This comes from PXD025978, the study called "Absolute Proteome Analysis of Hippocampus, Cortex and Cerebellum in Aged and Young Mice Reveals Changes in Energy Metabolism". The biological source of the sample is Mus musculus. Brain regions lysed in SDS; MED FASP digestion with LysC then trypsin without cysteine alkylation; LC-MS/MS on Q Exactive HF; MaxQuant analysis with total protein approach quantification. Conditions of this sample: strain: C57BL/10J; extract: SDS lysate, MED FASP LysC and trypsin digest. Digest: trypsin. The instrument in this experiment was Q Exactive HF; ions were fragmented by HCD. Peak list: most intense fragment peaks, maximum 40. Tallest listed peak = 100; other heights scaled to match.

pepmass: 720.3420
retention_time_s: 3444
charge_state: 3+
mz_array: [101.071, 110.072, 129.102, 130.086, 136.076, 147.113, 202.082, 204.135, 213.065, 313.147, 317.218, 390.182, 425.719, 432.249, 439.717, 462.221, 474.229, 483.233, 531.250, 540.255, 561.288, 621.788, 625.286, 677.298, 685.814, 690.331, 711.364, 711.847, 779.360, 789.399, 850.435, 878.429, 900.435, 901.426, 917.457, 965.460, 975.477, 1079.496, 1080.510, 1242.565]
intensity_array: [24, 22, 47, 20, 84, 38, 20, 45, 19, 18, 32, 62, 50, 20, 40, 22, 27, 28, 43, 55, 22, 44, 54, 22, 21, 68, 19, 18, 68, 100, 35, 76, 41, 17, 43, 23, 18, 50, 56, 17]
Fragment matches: 789.40 is y_7, 136.08 is imm. Y, 878.43 is b_8, 690.33 is y_6, 779.36 is b_7, 390.18 is b_7 2+, 540.26 is b_10 2+, 625.29 is b_5, 1079.50 is b_10, 129.10 is y_1-H2O, 204.14 is y_2, 621.79 is b_11 2+, 531.25 is b_10-H2O 2+, 917.46 is y_8, 900.44 is y_8-NH3, 439.72 is b_8 2+, 147.11 is y_1, 850.44 is a_8, 317.22 is y_3, 483.23 is b_9 2+, 474.23 is b_9-H2O 2+, 101.07 is imm. Q, 965.46 is b_9, 677.30 is b_12-NH3 2+, 561.29 is y_5, 110.07 is imm. H, 462.22 is b_4, 685.81 is b_12 2+, 432.25 is y_4, 202.08 is SN internal, 130.09 is y_1-NH3, 313.15 is b_5 2+, 1242.57 is b_11
Proposed peptide: (-17.03)-QHGRYPGVSNYQVEEDIGK (99%)
Mods: cyclisation to pyroglutamate on the N-terminus
Chemical formula: C94H139N27O32
Monoisotopic mass: 2158.0079 Da
Error: -1.7 ppm
Intensity explained: 87%
Species: Mus musculus
Order not shown by the fragments: Q1-R4, P6-G7